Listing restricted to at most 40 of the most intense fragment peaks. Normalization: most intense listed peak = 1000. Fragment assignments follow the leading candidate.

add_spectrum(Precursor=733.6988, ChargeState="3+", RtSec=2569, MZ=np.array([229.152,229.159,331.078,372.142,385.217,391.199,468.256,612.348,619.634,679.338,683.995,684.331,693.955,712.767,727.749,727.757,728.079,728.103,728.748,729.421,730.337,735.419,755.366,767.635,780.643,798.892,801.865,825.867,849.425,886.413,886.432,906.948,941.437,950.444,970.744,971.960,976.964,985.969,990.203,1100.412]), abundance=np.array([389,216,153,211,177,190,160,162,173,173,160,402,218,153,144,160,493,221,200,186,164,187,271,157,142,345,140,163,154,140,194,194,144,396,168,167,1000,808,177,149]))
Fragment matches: {"b18-H2O++": 976.964, "b18++": 985.969, "b6+": 684.331, "b17++": 950.444, "y2+": 229.152, "b14++": 798.892, "b7+": 755.366, "b16++": 906.948, "b3+": 385.217, "b15++": 849.425, "b17-H2O++": 941.437, "b8+": 886.413}
Plausible peptides:
* RLDPSDAMFVDVIHTDSAPI - 0.90
Molecular formula: C96H151N25O32S
Calculated monoisotopic mass: 2198.0678 Da
Bonds covered: 9 of 19
Measured neutral mass: 2198.075 Da
Stretches of unproven order: R1-D3, P4-D6, F9-H14, P19-I20

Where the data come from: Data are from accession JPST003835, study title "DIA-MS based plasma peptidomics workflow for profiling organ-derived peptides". The sample was prepared from Mus musculus. The sample: material: pancreas; extract: endogenous peptide extract. Take into account that no protease digestion was applied to these peptides. Recorded on timsTOF HT.